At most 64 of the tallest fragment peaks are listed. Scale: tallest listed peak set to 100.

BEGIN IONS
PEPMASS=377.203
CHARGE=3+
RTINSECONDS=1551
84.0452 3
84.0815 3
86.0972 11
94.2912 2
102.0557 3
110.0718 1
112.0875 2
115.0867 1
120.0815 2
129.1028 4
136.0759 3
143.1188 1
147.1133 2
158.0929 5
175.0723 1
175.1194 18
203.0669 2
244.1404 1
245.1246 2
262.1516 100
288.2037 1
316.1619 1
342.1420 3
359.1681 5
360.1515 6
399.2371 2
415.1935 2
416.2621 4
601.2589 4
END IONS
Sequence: REEEGLQLR
Probability: 50%
Close rivals: REEEGIQLR - 50%
The sequence fits with Ile and with Leu.
Matched peaks (top candidate):
y1	175.1194
y2	288.2037
y3	416.2621
b3	415.1935
b5	601.2589
y1-NH3	158.0929
y3-NH3	399.2371
immonium E-H2O	84.0452
immonium L/I	86.0972
immonium E	102.0557
immonium R-NH3	112.0875

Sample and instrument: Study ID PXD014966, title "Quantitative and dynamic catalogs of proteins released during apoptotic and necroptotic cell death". Sampled organism(s): Homo sapiens. Conditions of this sample: treatment: vehicle (DMSO); time: 7 h; method: label-free. Enzymatic digestion was performed using trypsin. Fragmentation: HCD.